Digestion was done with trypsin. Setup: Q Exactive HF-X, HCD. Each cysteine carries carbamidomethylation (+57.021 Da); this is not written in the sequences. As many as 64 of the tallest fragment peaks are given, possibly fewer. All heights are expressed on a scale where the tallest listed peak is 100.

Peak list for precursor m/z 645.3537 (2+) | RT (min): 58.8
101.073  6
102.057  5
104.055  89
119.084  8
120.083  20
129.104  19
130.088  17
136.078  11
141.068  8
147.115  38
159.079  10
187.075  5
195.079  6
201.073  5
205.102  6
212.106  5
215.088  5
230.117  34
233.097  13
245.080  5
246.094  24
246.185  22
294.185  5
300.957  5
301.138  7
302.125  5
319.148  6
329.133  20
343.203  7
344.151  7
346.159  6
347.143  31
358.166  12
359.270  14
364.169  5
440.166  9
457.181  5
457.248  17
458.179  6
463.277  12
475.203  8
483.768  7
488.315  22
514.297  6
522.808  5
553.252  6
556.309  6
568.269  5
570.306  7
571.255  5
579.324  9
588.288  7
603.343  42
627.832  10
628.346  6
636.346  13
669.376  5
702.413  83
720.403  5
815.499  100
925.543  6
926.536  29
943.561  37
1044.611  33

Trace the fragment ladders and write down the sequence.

The neutral mass of the precursor (m/z 645.3537, 2+) is 1288.693 Da.

y series, read from the C-terminus, starting from water plus a proton (19.018):
y1 147.115: +128.097 = K
y2 246.185: +99.070 = V
y3 359.270: +113.085 = L/I
y4 488.315: +129.045 = E
y5 603.343: +115.028 = D
y6 702.413: +99.070 = V
y7 815.499: +113.086 = L/I
y8 943.561: +128.062 = Q
y9 1044.611: +101.050 = T
Between the last y ion and the whole peptide (MH+): 245.09 = a gap (could be M + N, in either order)

b series read N-terminus first; origin at a proton (1.007):
b 246.094: +245.087 = a gap (could be M + N, in either order)
b 347.143: +101.049 = T
b 475.203: +128.060 = Q
b 588.288: +113.085 = L/I

Partial sequence: <245.087>TQLVDELVK. L is written for L/I.

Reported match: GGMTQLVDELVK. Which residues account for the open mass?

GGM weighs 245.083, for the gap of 245.087.
Total: 1288.670 Da calculated, 1288.693 Da from the precursor.

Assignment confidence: 99%
Assignments:
101.073	immonium Q
102.057	immonium E
104.055	immonium M
129.104	y1-H2O
130.088	y1-NH3
147.115	y1
205.102	int. MT-CO
212.106	int. TQ-H2O
215.088	int. MT-H2O
230.117	int. TQ
233.097	int. MT
245.080	int. DE
246.094	b3
246.185	y2
319.148	a4
329.133	b4-H2O
343.203	int. TQL
344.151	int. VDE
347.143	b4
358.166	int. DEL
359.270	y3
458.179	b5-NH3
463.277	y8-H2O^2
475.203	b5
488.315	y4
514.297	y9-NH3^2
522.808	y9^2
579.324	y10-H2O^2
588.288	b6
603.343	y5
636.346	precursor-H2O^2
702.413	y6
815.499	y7
925.543	y8-H2O
926.536	y8-NH3
943.561	y8
1044.611	y9